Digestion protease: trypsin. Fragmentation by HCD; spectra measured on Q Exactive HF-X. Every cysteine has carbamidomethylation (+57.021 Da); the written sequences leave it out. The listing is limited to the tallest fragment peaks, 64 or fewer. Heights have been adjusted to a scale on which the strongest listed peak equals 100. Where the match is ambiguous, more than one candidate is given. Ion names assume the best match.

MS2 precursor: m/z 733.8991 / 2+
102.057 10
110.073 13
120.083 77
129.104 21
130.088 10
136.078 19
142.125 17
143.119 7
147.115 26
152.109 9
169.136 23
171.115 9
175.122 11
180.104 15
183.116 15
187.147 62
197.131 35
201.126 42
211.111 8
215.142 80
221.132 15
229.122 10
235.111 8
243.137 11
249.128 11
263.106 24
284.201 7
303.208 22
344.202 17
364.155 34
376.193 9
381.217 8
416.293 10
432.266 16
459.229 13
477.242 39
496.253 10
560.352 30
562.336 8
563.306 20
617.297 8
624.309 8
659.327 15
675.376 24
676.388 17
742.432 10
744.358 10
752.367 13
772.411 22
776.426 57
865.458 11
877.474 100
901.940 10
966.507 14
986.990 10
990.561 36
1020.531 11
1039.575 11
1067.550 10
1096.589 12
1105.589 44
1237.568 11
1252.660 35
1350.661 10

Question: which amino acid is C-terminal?
Lysine [K].

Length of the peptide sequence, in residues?
The peptide has 14 residues.

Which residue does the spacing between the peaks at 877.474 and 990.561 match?
Between the peaks lies a gap of 113.087, matching leucine or isoleucine (L/I), for which the residue mass is 113.084.

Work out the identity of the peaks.
147.115 = y1 +K, 303.208 = y3 +GV, 416.293 = y4 +I, 560.352 = y6 +GS, 675.376 = y7 +D, 776.426 = y8 +T, 877.474 = y9 +T, 990.561 = y10 +L, 1105.589 = y11 +D, 1252.660 = y12 +F, 215.142 = b2 +LT, 477.242 = b4 +FD, 129.104 = y1-H2O, 130.088 = y1-NH3, 197.131 = b2-H2O, 344.202 = b3-H2O, 459.229 = b4-H2O, 187.147 = a2, 143.119 = internal IG-CO, 171.115 = internal IG, 183.116 = internal SI-H2O, 201.126 = internal SI, 221.132 = internal TF-CO, 229.122 = internal DL, 235.111 = internal FD-CO, 249.128 = internal TF, 263.106 = internal FD, 364.155 = internal TFD, 376.193 = internal FDL, 120.083 = immonium F

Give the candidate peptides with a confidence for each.
LTFDLTTDGSIGVK
Chance of being right: 99%
Alternative assignments: nothing close

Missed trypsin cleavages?
None present.

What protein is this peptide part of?
DNA-directed RNA polymerase subunit alpha (rpoA, A0A1D2KUK9, Brochothrix thermosphacta), residues 194 to 207.

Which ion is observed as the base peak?
The peak at m/z 877.474 is the ion y9, which here means the last 9 residues (TTDGSIGVK), charge 1+.

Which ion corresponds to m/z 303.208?
Identity of m/z 303.208: y3 - the last 3 residues (GVK), charge 1+.